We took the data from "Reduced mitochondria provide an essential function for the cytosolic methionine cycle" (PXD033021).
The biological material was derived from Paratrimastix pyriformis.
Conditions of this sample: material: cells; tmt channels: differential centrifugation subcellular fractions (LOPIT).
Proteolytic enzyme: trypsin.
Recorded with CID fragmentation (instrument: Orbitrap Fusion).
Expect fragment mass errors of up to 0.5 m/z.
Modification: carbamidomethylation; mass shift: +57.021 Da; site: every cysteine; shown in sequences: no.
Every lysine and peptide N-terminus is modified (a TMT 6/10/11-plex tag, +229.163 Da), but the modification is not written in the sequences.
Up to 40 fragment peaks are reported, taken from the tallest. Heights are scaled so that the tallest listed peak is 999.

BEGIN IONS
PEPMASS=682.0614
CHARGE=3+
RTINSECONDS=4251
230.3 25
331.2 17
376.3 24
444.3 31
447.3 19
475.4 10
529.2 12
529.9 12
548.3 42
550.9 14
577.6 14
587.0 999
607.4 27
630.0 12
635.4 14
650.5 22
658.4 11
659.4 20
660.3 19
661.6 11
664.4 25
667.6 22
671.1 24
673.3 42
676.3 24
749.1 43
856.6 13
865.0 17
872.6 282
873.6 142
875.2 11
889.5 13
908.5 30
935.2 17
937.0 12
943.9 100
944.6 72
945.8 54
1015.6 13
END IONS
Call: SGYYKDPVQTAK (almost certain)
Mods: only the fixed ones
Chemical formula: C85[13C]12H153N18[15N]3O26
Precursor mass error: +0.7 ppm
From protein: Long chain acyl-CoA synthetase 7 (PAPYR_4319, A0ABQ8UPX8)
Position in protein: 554-565
Taxon: Paratrimastix pyriformis
Order taken from the database: S1-Y4, K5-D6, P7-Q9, T10-A11
What each peak is: b6²⁺ = 587.0, y6 = 872.6, y6+i = 873.6, b9²⁺ = 749.1, y8²⁺ = 673.3, y3 = 548.3, y1 = 376.3